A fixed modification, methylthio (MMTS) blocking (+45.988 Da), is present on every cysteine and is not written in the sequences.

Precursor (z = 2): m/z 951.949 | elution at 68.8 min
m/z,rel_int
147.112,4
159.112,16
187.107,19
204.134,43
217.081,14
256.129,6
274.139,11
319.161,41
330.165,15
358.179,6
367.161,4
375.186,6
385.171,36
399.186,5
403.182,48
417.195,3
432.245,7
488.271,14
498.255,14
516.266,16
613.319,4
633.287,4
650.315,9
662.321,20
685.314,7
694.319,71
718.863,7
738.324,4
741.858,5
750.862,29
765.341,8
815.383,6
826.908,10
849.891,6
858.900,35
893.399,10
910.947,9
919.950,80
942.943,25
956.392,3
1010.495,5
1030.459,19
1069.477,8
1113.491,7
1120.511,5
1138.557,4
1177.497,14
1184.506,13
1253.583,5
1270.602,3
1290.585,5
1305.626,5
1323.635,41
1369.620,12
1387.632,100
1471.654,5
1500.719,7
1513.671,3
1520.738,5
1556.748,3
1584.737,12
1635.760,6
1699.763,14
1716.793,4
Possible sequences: no reliable match
Observed mass: 1901.883 Da

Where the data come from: The proteins underwent trypsin digestion. Which instrument? LTQ Orbitrap Elite.